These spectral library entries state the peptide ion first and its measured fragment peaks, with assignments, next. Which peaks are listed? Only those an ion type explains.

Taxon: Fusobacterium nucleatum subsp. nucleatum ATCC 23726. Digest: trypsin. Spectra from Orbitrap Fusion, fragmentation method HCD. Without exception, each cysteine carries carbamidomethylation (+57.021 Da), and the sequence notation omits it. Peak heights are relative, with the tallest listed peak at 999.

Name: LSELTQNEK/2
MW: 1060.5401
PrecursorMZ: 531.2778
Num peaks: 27
102.055 278 immonium E
129.102 652 y1-H2O
130.086 414 y1-NH3
147.113 713 y1
173.129 683 a2
183.113 408 b2-H2O
189.087 159 int(SE-CO)
197.129 137 int(LT-H2O)
199.072 175 int(SE-H2O)
201.124 414 b2
215.139 209 int(LT)
217.082 348 int(SE)
230.114 225 int(TQ)
276.156 145 y2
312.156 412 b3-H2O
330.167 201 b3
344.157 145 int(TQN)
373.173 203 y3-NH3
390.199 624 y3
500.248 195 y4-H2O
501.232 298 y4-NH3
518.258 307 y4
619.306 999 y5
732.390 562 y6
843.422 160 y7-H2O
861.433 376 y7
948.464 698 y8
Confidence: 99%

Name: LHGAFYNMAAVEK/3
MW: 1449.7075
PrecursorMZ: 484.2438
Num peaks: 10
129.102 518 y1-H2O
136.076 999 immonium Y
147.113 336 y1
251.151 354 b2
258.145 471 y2-H2O
276.156 312 y2
308.172 222 b3
446.262 342 y4
517.299 380 y5
526.278 322 b5
Confidence: 99%